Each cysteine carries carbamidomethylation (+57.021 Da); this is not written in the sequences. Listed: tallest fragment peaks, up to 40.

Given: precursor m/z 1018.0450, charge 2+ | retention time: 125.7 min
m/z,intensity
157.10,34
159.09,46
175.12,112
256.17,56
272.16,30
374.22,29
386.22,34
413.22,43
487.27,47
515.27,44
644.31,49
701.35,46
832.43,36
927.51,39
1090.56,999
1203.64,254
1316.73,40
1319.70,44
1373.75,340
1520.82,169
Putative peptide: TGLGWFGLLPSNAFGAIASR
Posterior probability: 0.90
Modified residues: none
Elemental formula: C95H143N25O25
Calculated mass: 2034.0687 Da
Precursor error: +3.3 ppm
Cleavages seen: 7 of 19
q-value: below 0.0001
Neutral mass: 2034.075 Da
Stretches of unproven order: T1-L3, G4-W5, P10-S19
Assignments:
159.09,imm W
175.12,y1
256.17,int. AIA
272.16,b3
487.27,a5
515.27,b5
644.31,b6-H2O
832.43,b8
927.51,b9-H2O
1090.56,y11
1203.64,y12
1316.73,y13
1373.75,y14
1520.82,y15

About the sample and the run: The sample analysed here came from Microbacterium sp. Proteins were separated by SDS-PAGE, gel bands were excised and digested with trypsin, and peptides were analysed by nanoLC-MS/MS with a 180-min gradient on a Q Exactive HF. Conditions of this sample: strain: HG3. The proteins were cleaved with trypsin. Mass spectrometer used: Q Exactive HF.